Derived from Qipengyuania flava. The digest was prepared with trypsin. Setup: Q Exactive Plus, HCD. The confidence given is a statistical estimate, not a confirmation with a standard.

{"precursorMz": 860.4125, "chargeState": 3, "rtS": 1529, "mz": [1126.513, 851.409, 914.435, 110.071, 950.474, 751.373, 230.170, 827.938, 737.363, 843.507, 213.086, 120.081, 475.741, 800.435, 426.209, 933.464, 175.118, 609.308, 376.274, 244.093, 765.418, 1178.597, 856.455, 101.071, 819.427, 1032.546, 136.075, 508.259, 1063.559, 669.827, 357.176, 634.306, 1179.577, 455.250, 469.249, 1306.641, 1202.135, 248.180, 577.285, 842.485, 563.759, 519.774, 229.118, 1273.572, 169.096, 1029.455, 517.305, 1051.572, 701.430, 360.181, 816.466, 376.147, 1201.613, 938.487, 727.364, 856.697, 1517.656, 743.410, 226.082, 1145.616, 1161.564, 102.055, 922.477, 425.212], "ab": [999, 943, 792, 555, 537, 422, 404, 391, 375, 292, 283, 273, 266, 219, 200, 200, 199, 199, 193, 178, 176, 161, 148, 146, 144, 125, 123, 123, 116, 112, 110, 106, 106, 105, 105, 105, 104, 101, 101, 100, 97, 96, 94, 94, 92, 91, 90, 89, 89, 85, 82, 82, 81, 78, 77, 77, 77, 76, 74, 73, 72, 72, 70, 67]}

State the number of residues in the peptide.
Residue count: 19.

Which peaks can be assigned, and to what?
m/z 175.118: y1
m/z 425.212: y3
m/z 751.373: y6
m/z 914.435: y7
m/z 1029.455: y8
m/z 1126.513: y9
m/z 563.759: y9(2+)
m/z 1273.572: y10
m/z 508.259: b2
m/z 609.308: b3
m/z 737.363: b4
m/z 851.409: b5
m/z 950.474: b6
m/z 1063.559: b7
m/z 1178.597: b8
m/z 1306.641: b9
m/z 1161.564: b8-NH3
m/z 922.477: a6
m/z 213.086: PD internal
m/z 229.118: ID internal
m/z 244.093: DQ internal
m/z 357.176: IDQ internal
m/z 376.147: PDY internal
m/z 101.071: imm Q
m/z 120.081: imm F
m/z 136.075: imm Y
m/z 230.170: cleaved tag

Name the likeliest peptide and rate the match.
[TMT6plex]-DYTQNVIDQFPDYPTQSYR (prob. 0.99)

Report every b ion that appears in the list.
b2, b3, b4, b5, b6, b7, b8 and b9.